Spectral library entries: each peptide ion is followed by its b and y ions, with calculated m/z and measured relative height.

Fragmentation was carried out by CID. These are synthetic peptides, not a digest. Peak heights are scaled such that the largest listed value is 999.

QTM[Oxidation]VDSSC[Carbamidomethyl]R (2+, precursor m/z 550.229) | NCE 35
175.119 95 y1
230.114 63 b2
255.110 6 y4(2+)
335.150 106 y2
362.158 30 y6(2+)
377.149 43 b3
422.182 278 y3
435.676 206 y7(2+)
476.217 100 b4
486.200 281 y8(2+)
509.214 697 y4
591.244 49 b5
624.241 999 y5
678.276 144 b6
723.309 311 y6
765.308 24 b7
870.344 140 y7
925.339 61 b8
971.392 92 y8

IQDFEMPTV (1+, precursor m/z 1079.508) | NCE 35
316.187 26 y3
357.177 31 b3
447.227 146 y4
504.245 22 b4
576.270 13 y5
633.288 93 b5
723.338 17 y6
764.328 999 b6
838.365 40 y7
861.381 45 b7
962.429 152 b8
966.424 3 y8

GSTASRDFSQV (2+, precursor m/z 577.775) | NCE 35
246.108 43 b3
246.145 43 y2
317.146 36 b4
333.177 82 y3
338.156 15 b7(2+)
376.190 31 y6(2+)
404.178 34 b5
411.691 12 b8(2+)
419.706 18 y7(2+)
455.207 61 b9(2+)
455.225 61 y8(2+)
480.245 97 y4
505.749 111 y9(2+)
519.236 346 b10(2+)
549.265 498 y10(2+)
560.279 999 b6
595.272 34 y5
675.306 52 b7
751.373 58 y6
822.374 236 b8
838.405 123 y7
909.406 219 b9
909.442 219 y8
1010.490 14 y9
1037.465 23 b10

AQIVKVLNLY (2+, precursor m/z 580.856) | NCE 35
182.081 88 y1
200.103 513 b2
295.165 219 y2
313.187 351 b3
375.231 1 y6(2+)
376.755 1 b7(2+)
409.208 399 y3
412.255 316 b4
433.777 110 b8(2+)
481.308 52 y8(2+)
490.319 753 b9(2+)
522.292 95 y4
540.350 68 b5
545.337 38 y9(2+)
621.361 83 y5
639.419 172 b6
749.456 311 y6
752.503 954 b7
848.524 769 y7
866.546 450 b8
961.608 999 y8
979.630 400 b9

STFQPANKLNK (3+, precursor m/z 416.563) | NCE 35
131.081 1 y2(2+)
147.113 4 y1
187.624 1 y3(2+)
189.087 84 b2
251.671 2 y4(2+)
261.156 4 y2
308.692 4 y5(2+)
336.155 3 b3
344.211 2 y6(2+)
374.240 15 y3
392.737 77 y7(2+)
456.767 39 y8(2+)
464.214 5 b4
494.267 1 b9(2+)
502.335 8 y4
530.301 999 y9(2+)
551.288 15 b10(2+)
561.267 6 b5
580.825 18 y10(2+)
616.378 17 y5
632.304 1 b6
687.415 2 y6
746.347 1 b7
784.468 27 y7
874.442 1 b8
912.526 1 y8
987.526 1 b9
1059.595 1 y9